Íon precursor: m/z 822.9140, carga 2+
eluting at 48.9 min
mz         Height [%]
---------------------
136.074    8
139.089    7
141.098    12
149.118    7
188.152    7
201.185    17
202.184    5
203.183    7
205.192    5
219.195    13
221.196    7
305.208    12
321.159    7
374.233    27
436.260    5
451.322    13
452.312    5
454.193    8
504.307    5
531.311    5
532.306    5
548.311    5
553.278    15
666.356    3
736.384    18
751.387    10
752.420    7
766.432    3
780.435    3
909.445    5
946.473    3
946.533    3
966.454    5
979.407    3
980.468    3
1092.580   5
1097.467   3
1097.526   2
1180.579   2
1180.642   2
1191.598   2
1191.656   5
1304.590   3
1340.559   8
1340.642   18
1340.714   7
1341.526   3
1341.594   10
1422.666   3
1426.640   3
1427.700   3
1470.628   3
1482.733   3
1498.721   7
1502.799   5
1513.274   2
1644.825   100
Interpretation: [iTRAQ8plex]-C[Methylthio]VLNEGMPIYR (90%)
PTMs: an iTRAQ 8-plex tag on the N-terminus and methylthio (MMTS) blocking on C1
Backbone bonds with an ion: 6 of 10
Source protein: DnaJ homolog subfamily A member 1 (DNAJA1, P31689)
Location: 302-312
Taxon: Homo sapiens
What each peak is: [(548.311, "y4"), (736.384, "y6"), (1191.598, "y10"), (553.278, "b2"), (666.356, "b3"), (909.445, "b5"), (966.454, "b6"), (1097.526, "b7"), (321.159, "y2-17"), (136.074, "Y immonium")]

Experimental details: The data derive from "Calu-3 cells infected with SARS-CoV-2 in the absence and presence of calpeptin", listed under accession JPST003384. The biological source of the sample is Homo sapiens. Conditions of this sample: strain: Calu-3; material: cells. Proteins were proteolysed with trypsin. The instrument used was TripleTOF 5600.